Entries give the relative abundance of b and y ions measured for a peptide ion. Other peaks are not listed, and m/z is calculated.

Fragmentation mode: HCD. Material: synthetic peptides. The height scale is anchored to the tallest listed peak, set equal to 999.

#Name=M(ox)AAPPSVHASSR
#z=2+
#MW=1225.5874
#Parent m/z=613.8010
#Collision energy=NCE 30
m/z (Th)     height       Annotation
--------------------------------------
175.119      19           y1
219.080      590          b2
262.151      10           y2
290.117      413          b3
349.183      19           y3
387.170      8            b4
420.220      28           y4
420.720      92           y8^2
469.246      857          y9^2
504.765      80           y10^2
557.279      78           y5
656.347      20           y6
670.323      7            b7
743.379      41           y7
807.382      18           b8
840.432      198          y8
937.485      999          y9
1008.522     71           y10

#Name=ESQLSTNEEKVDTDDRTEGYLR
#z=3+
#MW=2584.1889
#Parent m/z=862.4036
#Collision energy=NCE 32
m/z (Th)     height       Annotation
--------------------------------------
175.119      223          y1
217.082      74           b2
345.140      129          b3
447.743      123          y7^2
505.257      397          y8^2
508.288      54           y4
613.294      160          y10^2
670.807      124          y11^2
720.342      147          y12^2
784.389      167          y13^2
848.910      102          y14^2
894.479      88           y7
913.432      77           y15^2
970.453      192          y16^2
1020.977     347          y17^2
1064.493     999          y18^2
1121.035     386          y19^2

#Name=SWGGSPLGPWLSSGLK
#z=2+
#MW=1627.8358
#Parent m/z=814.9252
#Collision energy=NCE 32
m/z (Th)     height       Annotation
--------------------------------------
147.113      58           y1
260.197      21           y2
274.119      392          b2
317.218      34           y3
331.140      57           b3
388.162      63           b4
404.250      82           y4
444.253      29           y8^2
472.764      7            y9^2
475.194      63           b5
491.282      238          y5
572.246      7            b6
577.832      235          y11^2
604.366      128          y6
621.348      36           y12^2
685.330      24           b7
742.352      20           b8
771.409      22           y15^2
790.446      28           y7
887.499      297          y8
944.520      639          y9
1057.604     137          y10
1138.568     8            b11
1154.657     999          y11
1241.689     97           y12
1298.710     114          y13
1355.732     464          y14

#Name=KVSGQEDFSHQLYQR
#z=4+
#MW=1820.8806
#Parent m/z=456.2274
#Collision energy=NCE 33
m/z (Th)     height       Annotation
--------------------------------------
175.119      652          y1
228.171      178          b2
250.645      23           b5^2
303.178      327          y2
315.166      51           b6^2
315.203      118          b3
372.224      205          b4
422.725      508          y6^2
466.241      999          y3
500.283      230          b5
539.775      388          y8^2
579.325      355          y4
597.289      448          y9^2
629.325      53           b6
661.810      138          y10^2
707.383      459          y5
844.442      109          y6
931.474      69           y7

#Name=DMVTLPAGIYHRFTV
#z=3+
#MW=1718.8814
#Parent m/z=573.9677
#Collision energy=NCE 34
m/z (Th)     height       Annotation
--------------------------------------
110.071      5            H immonium
118.086      12           y1
247.075      484          b2
330.185      7            y5^2
346.143      61           b3
366.202      5            y3
411.716      18           y6^2
447.191      26           b4
468.259      6            y7^2
496.769      76           y8^2
532.288      73           y9^2
560.275      3            b5
580.814      999          y10^2
637.356      115          y11^2
659.362      64           y5
687.880      68           y12^2
737.414      52           y13^2
822.426      112          y6
935.510      16           y7
992.531      67           y8
1063.568     47           y9
1160.621     91           y10